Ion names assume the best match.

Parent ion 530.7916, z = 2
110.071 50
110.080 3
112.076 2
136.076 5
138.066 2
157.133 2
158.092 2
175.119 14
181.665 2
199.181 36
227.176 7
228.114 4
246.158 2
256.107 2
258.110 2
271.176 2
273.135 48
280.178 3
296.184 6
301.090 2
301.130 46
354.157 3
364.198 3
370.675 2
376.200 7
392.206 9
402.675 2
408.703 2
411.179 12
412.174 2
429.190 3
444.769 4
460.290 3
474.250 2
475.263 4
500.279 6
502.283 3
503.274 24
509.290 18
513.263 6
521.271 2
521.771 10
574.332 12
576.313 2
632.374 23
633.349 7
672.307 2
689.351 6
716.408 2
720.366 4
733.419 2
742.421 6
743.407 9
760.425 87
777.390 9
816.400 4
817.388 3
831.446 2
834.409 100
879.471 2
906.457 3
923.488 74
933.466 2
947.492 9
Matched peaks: {"175.119": "y1", "246.158": "y2", "475.263": "y5", "576.313": "y6", "720.366": "y8", "777.390": "y9", "834.409": "y10", "947.492": "y11", "474.250": "y11^2", "227.176": "b2", "158.092": "y1-NH3", "816.400": "y10-H2O", "817.388": "y10-NH3", "408.703": "y10-H2O^2", "199.181": "a2"}
Candidate: IIGGSGTSAAAR
Reliability: secure, 99%
Not ruled out: none in contention
PTMs: none
Error: +1.3 ppm
Share of listed intensity explained: 27%
Taxon: Mycobacterium tuberculosis
Residues the ladder does not order: S5-G6, S8-A10
Apparently also in the isolation window: HYQTAATLR (2+), giving b2 301.130, b3 429.190, y4 460.290, y6 632.374, b6 672.307

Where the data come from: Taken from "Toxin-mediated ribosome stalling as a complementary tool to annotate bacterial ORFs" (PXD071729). Source species: Mycobacterium tuberculosis H37Rv. Enzyme used for proteolysis: trypsin. Instrument for these spectra: Orbitrap Eclipse.